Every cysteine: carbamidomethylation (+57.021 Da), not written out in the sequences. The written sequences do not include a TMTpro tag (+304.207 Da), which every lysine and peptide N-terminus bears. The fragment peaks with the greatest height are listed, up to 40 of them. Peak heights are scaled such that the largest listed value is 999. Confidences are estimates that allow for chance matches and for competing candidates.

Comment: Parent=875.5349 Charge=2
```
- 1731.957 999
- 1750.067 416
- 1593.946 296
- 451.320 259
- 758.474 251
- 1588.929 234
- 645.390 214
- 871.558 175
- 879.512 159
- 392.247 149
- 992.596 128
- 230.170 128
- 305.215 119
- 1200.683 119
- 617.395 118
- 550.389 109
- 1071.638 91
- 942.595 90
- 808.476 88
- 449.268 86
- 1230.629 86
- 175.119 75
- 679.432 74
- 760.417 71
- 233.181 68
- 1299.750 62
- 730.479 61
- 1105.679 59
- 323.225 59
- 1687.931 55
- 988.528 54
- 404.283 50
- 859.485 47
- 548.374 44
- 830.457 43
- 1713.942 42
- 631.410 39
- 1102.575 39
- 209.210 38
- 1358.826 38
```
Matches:
  SGPVILAEEVK, probability 0.99
PTMs: only the fixed ones; Molecular formula: C67[13C]14H138N14[15N]4O23; Error: +1.1 ppm; Intensity explained: 54%; Bond coverage: 9 of 10; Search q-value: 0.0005; Protein match: Arfaptin-1 isoform X1 (ARFIP1, A0A9F2N7K9); Protein positions: 135-145; Protein's organism: Python bivittatus
Assigned peaks: cleaved tag (305.215), b_1+ (392.247), b_2+ (449.268), y_1+ (451.320), y_2+ (550.389), a_4+ (617.395), b_4+ (645.390), y_3+ (679.432), a_5+ (730.479), b_5+ (758.474), y_4+ (808.476), b_6+ (871.558), y_5+ (879.512), b_7+ (942.595), y_6+ (992.596), b_8+ (1071.638), y_7+ (1105.679), b_9+ (1200.683), b_10+ (1299.750), y_10+ (1358.826), precursor+ (1750.067)

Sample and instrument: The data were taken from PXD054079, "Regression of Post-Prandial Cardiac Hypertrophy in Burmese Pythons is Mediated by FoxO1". Derived from Python bivittatus. The peptides come from proteins digested with trypsin. Mass spectrometer: Q Exactive HF-X. Fragment peaks have been charge-reduced to 1+ wherever their charge could be determined.